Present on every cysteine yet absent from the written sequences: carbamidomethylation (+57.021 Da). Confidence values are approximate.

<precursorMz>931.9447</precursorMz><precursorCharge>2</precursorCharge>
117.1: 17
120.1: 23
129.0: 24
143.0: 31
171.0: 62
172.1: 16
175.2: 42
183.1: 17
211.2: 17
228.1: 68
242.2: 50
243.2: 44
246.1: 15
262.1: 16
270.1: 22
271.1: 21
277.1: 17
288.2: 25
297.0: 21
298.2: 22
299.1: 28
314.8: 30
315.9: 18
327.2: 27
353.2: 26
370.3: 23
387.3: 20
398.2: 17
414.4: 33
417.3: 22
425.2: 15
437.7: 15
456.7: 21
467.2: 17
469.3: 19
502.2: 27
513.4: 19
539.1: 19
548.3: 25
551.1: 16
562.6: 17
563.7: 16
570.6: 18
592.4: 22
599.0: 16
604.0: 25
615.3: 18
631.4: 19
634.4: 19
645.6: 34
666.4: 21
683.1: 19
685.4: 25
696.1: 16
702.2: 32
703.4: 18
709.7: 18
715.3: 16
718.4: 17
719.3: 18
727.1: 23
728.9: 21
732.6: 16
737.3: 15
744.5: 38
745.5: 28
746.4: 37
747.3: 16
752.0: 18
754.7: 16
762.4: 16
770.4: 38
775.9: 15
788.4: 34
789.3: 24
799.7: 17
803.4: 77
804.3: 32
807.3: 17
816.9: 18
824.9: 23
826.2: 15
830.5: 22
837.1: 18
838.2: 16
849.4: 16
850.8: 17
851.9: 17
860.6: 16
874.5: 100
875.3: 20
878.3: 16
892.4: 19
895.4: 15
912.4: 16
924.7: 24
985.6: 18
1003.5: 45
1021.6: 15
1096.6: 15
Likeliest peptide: AVVQADFEEAGDEDVIR (confidence 0.99)
PTMs: none
Elemental formula: C79H123N21O31
Share of listed intensity explained: 30%
Backbone bonds with an ion: 13 of 16
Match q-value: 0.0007
Neutral mass: 1861.875 Da
Interpreted peaks: 175.2 y1, 288.2 y2, 387.3 y3, 502.2 y4, 631.4 y5, 746.4 y6, 803.4 y7, 874.5 y8, 1003.5 y9, 171.0 b2, 270.1 b3, 398.2 b4, 469.3 b5, 143.0 a2, 242.2 a3, 370.3 a4 or y3-NH3, 120.1 immonium F, 747.3 y6 isotope, 804.3 y7 isotope, 875.3 y8 isotope

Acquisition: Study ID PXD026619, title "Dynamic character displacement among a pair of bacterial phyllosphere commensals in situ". Organisms in this study: Rhizobium sp. Leaf68 and Sphingomonas sp. Leaf257. Peptides were produced with trypsin as the protease. The mass spectrometer used was Orbitrap Fusion, with HCD as the fragmentation method. Fragment masses are of low resolution, good to about 0.5 m/z.